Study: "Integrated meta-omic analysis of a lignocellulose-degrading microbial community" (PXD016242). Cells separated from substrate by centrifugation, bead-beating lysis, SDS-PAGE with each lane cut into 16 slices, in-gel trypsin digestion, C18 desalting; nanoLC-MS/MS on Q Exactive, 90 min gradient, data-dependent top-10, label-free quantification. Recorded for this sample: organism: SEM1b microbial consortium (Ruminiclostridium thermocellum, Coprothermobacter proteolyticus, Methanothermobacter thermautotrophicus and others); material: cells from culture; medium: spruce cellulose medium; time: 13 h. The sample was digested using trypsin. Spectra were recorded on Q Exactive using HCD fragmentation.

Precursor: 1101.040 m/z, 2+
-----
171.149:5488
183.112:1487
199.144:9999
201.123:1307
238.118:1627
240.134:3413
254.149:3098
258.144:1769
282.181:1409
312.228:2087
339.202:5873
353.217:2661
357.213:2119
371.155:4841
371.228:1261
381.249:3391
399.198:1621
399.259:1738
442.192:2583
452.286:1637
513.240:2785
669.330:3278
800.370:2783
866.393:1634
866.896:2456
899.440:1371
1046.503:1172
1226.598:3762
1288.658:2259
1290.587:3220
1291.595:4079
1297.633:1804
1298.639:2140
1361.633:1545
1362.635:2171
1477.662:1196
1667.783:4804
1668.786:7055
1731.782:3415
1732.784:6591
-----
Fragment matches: 171.149 [a2], 199.144 [b2], 312.228 [b3], 371.155 [internal PSAD], 371.228 [internal VISA], 381.249 [b4-H2O], 399.198 [y3], 399.259 [b4], 442.192 [internal PSADA], 452.286 [b5-H2O], 513.240 [y4], 669.330 [y6], 800.370 [y7], 866.393 [y16++], 866.896 [y16++ 13C], 899.440 [y8], 1046.503 [y9], 1226.598 [y11-CH4SO], 1290.587 [y11], 1291.595 [y11 13C], 1297.633 [y12-CH4SO], 1298.639 [y12-CH4SO 13C], 1361.633 [y12], 1362.635 [y12 13C], 1667.783 [y16-CH4SO], 1668.786 [y16-CH4SO 13C], 1731.782 [y16], 1732.784 [y16 13C]
Peptide call: VVISAPSADAPM(+15.99)FVMGVNHDK
Probability: 0.99
Not ruled out: none close
Elemental formula: C96H153N25O30S2; Intensity explained: 76%; Precursor neutral mass: 2200.065 Da; Order taken from the database: P6-D9, P11-M12, G16-V17, H19-K21